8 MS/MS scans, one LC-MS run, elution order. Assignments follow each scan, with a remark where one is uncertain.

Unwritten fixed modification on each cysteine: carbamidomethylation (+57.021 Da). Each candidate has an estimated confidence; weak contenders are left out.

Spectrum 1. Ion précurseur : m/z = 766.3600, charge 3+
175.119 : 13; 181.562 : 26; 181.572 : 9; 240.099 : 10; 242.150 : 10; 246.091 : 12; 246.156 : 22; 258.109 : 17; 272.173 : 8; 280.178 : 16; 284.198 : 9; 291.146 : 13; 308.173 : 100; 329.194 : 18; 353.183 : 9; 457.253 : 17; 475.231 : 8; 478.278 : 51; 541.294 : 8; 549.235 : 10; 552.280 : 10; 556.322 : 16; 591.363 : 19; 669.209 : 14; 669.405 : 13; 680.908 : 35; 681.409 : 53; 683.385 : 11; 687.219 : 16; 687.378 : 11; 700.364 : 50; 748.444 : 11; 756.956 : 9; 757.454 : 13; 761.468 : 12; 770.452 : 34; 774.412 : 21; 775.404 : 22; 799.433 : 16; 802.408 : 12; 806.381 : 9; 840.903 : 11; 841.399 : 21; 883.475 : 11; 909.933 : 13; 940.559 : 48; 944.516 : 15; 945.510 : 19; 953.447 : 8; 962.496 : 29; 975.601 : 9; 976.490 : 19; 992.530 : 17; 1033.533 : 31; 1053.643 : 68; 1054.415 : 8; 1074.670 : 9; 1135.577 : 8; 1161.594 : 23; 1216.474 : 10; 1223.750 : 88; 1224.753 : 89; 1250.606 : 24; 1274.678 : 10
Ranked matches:
1) MNFSHGSYEYHK[+42.0106]SVIDNAR 90%
Modified residues: acetylation on K12 | Monoisotopic mass: 2296.0331 Da | Species: Saccharomyces cerevisiae | Observed mass: 2296.058 Da
Annotated peaks: y1 175.119 | b2 246.091 | y2 246.156 | y4 475.231 | y9²⁺ 541.294 | y6 687.378 | y7 774.412 | y14²⁺ 840.903 | y14²⁺+i 841.399 | y8 944.516 | b10 1216.474

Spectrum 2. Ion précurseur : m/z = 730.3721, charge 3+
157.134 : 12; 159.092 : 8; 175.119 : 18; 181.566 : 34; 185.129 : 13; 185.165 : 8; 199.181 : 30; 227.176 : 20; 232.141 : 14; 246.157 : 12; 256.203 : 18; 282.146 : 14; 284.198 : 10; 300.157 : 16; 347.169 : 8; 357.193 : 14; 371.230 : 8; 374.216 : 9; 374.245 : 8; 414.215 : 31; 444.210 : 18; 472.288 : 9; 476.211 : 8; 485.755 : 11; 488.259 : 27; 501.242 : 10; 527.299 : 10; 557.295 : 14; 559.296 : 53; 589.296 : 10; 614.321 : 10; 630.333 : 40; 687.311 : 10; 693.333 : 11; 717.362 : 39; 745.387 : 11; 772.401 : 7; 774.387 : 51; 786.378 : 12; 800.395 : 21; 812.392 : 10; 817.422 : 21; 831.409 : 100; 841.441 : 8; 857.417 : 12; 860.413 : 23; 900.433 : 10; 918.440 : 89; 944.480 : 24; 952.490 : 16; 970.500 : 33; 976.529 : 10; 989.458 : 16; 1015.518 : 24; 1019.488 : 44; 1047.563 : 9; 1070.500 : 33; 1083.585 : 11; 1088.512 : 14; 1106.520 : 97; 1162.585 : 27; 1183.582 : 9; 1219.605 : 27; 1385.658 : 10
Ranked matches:
1) IADSGLGWK[+42.0106]ISTSGGSAANQAR 99%
Modified residues: acetylation on K9 | Monoisotopic mass: 2188.0873 Da | Species: Saccharomyces cerevisiae | Observed mass: 2188.094 Da
Annotated peaks: a2 157.134 | imm(W) 159.092 | y1 175.119 | b2 185.129 | y2 246.157 | internal K[+42.0106]I-CO 256.203 | b3-H2O 282.146 | internal K[+42.0106]I 284.198 | b3 300.157 | y3-NH3 357.193 | internal K[+42.0106]IS 371.230 | y3 374.216 | internal GWK[+42.0106] 414.215 | b5 444.210 | b9²⁺ 485.755 | y4 488.259 | y11-H2O²⁺ 501.242 | internal LGWK[+42.0106] 527.299 | b6 557.295 | y5 559.296 | b7 614.321 | y6 630.333 | y7 717.362 | a8 772.401 | y8 774.387 | b8 800.395 | y9 831.409 | y10-H2O 900.433 | y10 918.440 | b9-H2O 952.490 | b9 970.500 | y11 1019.488 | b10 1083.585 | y12-H2O 1088.512 | y12 1106.520 | y13 1219.605

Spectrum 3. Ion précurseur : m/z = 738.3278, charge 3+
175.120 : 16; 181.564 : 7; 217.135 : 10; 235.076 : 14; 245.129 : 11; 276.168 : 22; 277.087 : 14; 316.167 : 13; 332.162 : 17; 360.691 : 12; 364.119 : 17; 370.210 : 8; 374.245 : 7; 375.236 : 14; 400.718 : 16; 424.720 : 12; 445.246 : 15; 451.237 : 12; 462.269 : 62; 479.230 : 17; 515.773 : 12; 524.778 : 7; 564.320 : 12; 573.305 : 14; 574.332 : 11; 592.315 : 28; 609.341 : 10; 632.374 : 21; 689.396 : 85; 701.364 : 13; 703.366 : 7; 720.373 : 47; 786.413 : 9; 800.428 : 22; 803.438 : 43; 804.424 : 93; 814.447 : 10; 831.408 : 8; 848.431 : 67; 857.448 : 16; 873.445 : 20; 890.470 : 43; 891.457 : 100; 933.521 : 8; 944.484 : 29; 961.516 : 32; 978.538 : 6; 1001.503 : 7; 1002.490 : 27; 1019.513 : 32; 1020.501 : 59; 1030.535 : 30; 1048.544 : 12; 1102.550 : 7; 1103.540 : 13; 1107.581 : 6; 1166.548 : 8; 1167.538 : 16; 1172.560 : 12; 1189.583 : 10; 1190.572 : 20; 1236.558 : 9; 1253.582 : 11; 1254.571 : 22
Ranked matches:
1) WWDYCLDTESGPEAK[+42.0106]ASR 90%
Modified residues: acetylation on K15 | Monoisotopic mass: 2211.9531 Da | Species: Saccharomyces cerevisiae | Observed mass: 2211.962 Da
Annotated peaks: y1 175.120 | y7²⁺ 400.718 | y5 574.332 | y7 800.428 | y8 857.448 | y9 944.484

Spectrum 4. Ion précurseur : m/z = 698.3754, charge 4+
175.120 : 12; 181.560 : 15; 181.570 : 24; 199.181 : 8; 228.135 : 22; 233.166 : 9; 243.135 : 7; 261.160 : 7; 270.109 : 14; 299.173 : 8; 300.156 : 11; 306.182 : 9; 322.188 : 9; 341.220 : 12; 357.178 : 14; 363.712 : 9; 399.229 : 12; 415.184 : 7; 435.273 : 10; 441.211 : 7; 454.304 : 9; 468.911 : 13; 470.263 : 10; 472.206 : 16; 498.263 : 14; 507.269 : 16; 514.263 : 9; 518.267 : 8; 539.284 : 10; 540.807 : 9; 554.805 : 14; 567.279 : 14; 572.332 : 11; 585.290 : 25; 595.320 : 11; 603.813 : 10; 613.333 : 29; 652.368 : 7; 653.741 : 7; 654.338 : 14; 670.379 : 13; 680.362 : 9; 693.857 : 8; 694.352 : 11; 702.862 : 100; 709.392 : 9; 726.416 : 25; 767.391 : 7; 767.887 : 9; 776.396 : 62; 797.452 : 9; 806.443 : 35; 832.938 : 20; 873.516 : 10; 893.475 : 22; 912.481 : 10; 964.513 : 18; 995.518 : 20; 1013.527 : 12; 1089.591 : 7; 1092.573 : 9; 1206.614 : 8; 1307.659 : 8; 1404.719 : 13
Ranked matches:
1) K[+42.0106]QNTVIADTLIFPTNQASPHHIFR 65%
2) [+42.0106]-KQNTVIADTLIFPTNQASPHHIFR 30%
The doubt is over which residue is modified.
Species: Saccharomyces cerevisiae | Observed mass: 2789.472 Da
Annotated peaks under the best match: y1 175.120 | internal IF-CO 233.166 | internal IF 261.160 | b2 299.173 | internal IAD 300.156 | y2 322.188 | b6²⁺ 363.712 | b7²⁺ 399.229 | y3 435.273 | internal PTNQ 441.211 | y12³⁺ 468.911 | b9-H2O²⁺ 498.263 | b9²⁺ 507.269 | b4 514.263 | b10-H2O²⁺ 554.805 | y4 572.332 | b5-H2O 595.320 | y10²⁺ 603.813 | b5 613.333 | y11²⁺ 654.338 | y12-NH3²⁺ 694.352 | y12²⁺ 702.862 | y5 709.392 | b6 726.416 | y13-H2O²⁺ 767.391 | y13-NH3²⁺ 767.887 | y13²⁺ 776.396 | b7 797.452 | y6 806.443 | y14²⁺ 832.938 | y7 893.475 | b8 912.481 | y8 964.513 | b9-H2O 995.518 | b9 1013.527 | y9 1092.573 | y10 1206.614 | y11 1307.659 | y12 1404.719

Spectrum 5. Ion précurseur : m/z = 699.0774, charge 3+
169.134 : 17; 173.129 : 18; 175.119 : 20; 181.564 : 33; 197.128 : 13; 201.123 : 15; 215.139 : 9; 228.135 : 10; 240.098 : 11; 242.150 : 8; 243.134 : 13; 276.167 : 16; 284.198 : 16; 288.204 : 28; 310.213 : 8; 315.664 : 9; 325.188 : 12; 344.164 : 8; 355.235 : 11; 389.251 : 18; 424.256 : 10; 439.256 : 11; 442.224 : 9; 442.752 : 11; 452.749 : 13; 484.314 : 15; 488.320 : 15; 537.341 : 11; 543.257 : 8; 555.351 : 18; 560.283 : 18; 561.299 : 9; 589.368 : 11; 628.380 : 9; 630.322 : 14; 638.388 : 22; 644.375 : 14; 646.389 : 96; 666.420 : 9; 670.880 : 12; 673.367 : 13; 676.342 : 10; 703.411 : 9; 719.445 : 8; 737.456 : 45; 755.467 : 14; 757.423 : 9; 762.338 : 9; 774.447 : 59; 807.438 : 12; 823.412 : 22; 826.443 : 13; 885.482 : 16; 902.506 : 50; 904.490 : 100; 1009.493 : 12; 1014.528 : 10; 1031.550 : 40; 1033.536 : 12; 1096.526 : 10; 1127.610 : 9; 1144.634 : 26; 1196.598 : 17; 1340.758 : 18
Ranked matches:
1) SIIK[+42.0106]ATVPVLEQQGTVITR 98%
Modified residues: acetylation on K4 | Monoisotopic mass: 2094.2049 Da | Species: Saccharomyces cerevisiae | Observed mass: 2094.210 Da
Annotated peaks: internal VP-CO 169.134 | a2 173.129 | y1 175.119 | internal VP 197.128 | b2 201.123 | internal IT 215.139 | internal K[+42.0106]A 242.150 | internal LE 243.134 | y2 276.167 | internal IK[+42.0106] 284.198 | internal PVL 310.213 | internal IK[+42.0106]A 355.235 | y3 389.251 | internal PVLE 439.256 | y8-H2O²⁺ 442.752 | b4 484.314 | y4 488.320 | b5-H2O 537.341 | b5 555.351 | y5 589.368 | y6-H2O 628.380 | b6-H2O 638.388 | y6 646.389 | y12²⁺ 670.880 | b7-H2O 737.456 | b7 755.467 | y7-NH3 757.423 | y7 774.447 | y8-NH3 885.482 | y8 902.506 | y9-NH3 1014.528 | y9 1031.550 | y10-NH3 1127.610 | y10 1144.634 | y12 1340.758
Probable second peptide in the scan: FAQNVIVQYEPYQIDIR (3+, m/z 699.37): y2 288.204 | b5 560.283 | y5 644.375 | b6 673.367 | y6 807.438 | y7 904.490 | y8 1033.536 | y9 1196.598

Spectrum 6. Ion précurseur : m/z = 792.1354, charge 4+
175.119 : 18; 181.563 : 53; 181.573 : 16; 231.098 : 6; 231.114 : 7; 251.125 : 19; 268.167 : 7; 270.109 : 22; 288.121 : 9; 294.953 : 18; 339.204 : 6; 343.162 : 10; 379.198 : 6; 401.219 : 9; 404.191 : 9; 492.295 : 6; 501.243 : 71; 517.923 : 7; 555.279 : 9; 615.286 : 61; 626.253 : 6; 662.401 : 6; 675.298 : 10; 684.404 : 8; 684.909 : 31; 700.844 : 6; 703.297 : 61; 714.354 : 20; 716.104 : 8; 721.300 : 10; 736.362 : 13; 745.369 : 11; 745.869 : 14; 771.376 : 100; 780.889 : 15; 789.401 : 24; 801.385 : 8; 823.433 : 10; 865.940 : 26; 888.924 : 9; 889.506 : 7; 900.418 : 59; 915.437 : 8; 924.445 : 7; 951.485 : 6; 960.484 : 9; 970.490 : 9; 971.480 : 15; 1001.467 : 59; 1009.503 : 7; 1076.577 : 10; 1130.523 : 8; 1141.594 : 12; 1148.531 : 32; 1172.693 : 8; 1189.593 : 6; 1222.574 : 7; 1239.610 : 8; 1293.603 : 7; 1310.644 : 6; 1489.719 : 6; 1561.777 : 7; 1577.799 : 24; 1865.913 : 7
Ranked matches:
1) GTEPGLAQDAAVHIDETAAK[+42.0106]FTEGVNPGGDR 90%
Modified residues: acetylation on K20 | Monoisotopic mass: 3164.5010 Da | Species: Saccharomyces cerevisiae | Observed mass: 3164.512 Da
Annotated peaks: y1 175.119 | internal TE 231.098 | y5²⁺ 251.125 | internal PGL 268.167 | b3-H2O 270.109 | b3 288.121 | internal PGLA 339.204 | y4 404.191 | y5 501.243 | b6 555.279 | y6 615.286 | y7 714.354 | b8-H2O 736.362 | y8 771.376 | b18²⁺ 888.924 | y9 900.418 | b19-H2O²⁺ 915.437 | b19²⁺ 924.445 | y10 1001.467 | b20²⁺ 1009.503 | y11-H2O 1130.523 | y11 1148.531 | y15 1561.777

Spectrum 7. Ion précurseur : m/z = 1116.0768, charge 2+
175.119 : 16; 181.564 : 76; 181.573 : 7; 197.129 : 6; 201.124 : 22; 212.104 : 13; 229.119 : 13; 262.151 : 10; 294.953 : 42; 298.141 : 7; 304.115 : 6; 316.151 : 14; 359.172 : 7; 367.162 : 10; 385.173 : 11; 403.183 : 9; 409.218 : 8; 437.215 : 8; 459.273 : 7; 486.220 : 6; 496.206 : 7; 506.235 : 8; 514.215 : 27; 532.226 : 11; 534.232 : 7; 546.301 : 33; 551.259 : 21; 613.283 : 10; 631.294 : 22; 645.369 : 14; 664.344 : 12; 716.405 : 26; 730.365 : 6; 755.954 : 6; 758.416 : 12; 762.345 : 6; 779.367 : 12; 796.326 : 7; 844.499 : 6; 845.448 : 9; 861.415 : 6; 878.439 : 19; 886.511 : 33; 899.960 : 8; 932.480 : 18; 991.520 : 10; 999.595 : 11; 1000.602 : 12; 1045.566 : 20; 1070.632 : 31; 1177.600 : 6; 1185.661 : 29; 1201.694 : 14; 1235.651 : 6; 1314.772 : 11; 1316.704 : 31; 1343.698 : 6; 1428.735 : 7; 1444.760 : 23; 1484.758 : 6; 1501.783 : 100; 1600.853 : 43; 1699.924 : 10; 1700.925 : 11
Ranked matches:
1) DLSSEVVGQMDAIK[+42.0106]AVSNAVR 99%
Modified residues: acetylation on K14 | Monoisotopic mass: 2230.1263 Da | Species: Saccharomyces cerevisiae | Observed mass: 2230.139 Da
Annotated peaks: y1 175.119 | a2 201.124 | b2 229.119 | b3-H2O 298.141 | internal SSE 304.115 | b3 316.151 | b4-H2O 385.173 | b4 403.183 | y4 459.273 | b5-H2O 514.215 | b5 532.226 | y5 546.301 | b6-H2O 613.283 | b6 631.294 | y6 645.369 | y7 716.405 | b7 730.365 | y8 886.511 | y9 999.595 | y9+i 1000.602 | y10 1070.632 | y11 1185.661 | y12 1316.704 | y13 1444.760 | y14-NH3 1484.758 | y14 1501.783 | y15 1600.853 | y16 1699.924 | y16+i 1700.925

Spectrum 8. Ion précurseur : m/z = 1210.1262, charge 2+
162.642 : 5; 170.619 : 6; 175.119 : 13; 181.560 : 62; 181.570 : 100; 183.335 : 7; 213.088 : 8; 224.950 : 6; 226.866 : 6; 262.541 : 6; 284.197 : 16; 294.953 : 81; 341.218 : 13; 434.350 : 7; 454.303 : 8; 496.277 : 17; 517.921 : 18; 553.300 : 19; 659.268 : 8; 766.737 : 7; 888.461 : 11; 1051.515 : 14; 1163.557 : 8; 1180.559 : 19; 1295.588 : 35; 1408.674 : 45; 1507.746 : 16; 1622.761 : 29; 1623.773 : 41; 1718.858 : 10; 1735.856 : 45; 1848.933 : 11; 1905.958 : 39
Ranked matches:
1) ETLK[+42.0106]GILDVIDEYNELNSGVR 98%
Modified residues: acetylation on K4 | Monoisotopic mass: 2418.2278 Da | Species: Saccharomyces cerevisiae | Observed mass: 2418.238 Da
Annotated peaks: y1 175.119 | b2-H2O 213.088 | internal LK[+42.0106] 284.197 | internal LK[+42.0106]G 341.218 | internal LK[+42.0106]GI 454.303 | b4-H2O 496.277 | b5-H2O 553.300 | y8 888.461 | y9 1051.515 | y10 1180.559 | y11 1295.588 | y12 1408.674 | y13 1507.746 | y14 1622.761 | y14+i 1623.773 | y15 1735.856 | y16 1848.933 | y17 1905.958

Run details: Sample source (organism): Saccharomyces cerevisiae. Sample details: material: cells; medium: medium lacking leucine and uracil. Protease: trypsin. The fragmentation method was HCD, and the measurements were made on Orbitrap Eclipse.